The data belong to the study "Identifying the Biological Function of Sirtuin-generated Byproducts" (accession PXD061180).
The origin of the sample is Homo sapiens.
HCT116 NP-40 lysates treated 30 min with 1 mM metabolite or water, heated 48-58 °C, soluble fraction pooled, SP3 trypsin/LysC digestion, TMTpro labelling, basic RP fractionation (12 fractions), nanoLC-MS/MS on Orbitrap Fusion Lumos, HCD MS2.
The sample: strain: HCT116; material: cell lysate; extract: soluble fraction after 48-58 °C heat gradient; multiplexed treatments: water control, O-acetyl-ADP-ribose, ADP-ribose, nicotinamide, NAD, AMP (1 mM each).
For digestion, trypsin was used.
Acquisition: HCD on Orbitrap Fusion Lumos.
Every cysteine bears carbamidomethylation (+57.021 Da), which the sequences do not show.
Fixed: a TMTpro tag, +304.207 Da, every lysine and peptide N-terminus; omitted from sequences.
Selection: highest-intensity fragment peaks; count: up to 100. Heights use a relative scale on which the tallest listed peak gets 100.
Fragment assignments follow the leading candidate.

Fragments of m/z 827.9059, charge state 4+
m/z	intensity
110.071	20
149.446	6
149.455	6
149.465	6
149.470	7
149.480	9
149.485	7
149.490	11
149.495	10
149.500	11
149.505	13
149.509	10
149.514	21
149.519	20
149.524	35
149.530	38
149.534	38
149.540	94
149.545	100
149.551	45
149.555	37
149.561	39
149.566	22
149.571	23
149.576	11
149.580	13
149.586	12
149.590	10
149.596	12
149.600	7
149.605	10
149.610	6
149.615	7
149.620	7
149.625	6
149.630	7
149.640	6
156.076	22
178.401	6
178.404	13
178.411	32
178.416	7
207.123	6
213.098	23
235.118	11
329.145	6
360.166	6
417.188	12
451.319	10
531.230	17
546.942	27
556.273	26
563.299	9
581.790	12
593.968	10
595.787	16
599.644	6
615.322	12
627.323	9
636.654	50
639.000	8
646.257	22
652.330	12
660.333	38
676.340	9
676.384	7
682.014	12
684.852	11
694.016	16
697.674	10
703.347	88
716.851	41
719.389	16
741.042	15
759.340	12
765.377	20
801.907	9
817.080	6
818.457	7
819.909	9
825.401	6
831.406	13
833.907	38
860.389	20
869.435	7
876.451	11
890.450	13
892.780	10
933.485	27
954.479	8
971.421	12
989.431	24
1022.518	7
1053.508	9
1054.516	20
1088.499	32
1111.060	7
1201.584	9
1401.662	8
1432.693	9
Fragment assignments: {"156.076": "y1 +H", "213.098": "y2 +G", "360.166": "y3 +F", "417.188": "y4 +G", "531.230": "y5 +N", "646.257": "y6 +D", "759.340": "y7 +I", "860.389": "y8 +T", "989.431": "y9 +E", "1088.499": "y10 +V", "1201.584": "y11 +I", "1401.662": "y13 +AE", "563.299": "b2 +EE", "676.384": "b3 +I", "1053.508": "b6 +TM[Oxidation]E", "595.787": "b7++ +H", "652.330": "b8++ +L", "1432.693": "b9 +E", "716.851": "b9++", "765.377": "b10++ +P", "833.907": "b11++ +H", "556.273": "b11+++", "890.450": "b12++ +L", "593.968": "b12+++", "954.479": "b13++ +Q", "636.654": "b13+++", "660.333": "b14+++ +A", "1054.516": "b15++ +E", "703.347": "b15+++", "1111.060": "b16++ +I", "741.042": "b16+++", "817.080": "b18+++ +VE", "971.421": "y9-H2O", "329.145": "int. QAE", "676.340": "int. PHLQAE", "110.071": "imm. H"}
Sequences that fit: {"EEITM[Oxidation]EHLEPHLQAEIVETIDNGFGH": 0.99}
Chemical formula: C138[13C]7H223N35[15N]2O49S
Monoisotopic mass: 3307.5992 Da
Mass error: -1.4 ppm
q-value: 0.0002
Protein match: Torsin-3A (TOR3A, Q9H497)
Observed mass: 3307.594 Da
Cleavage: one end was not made by the enzyme
Order not shown by the fragments: E1-E2, T4-E6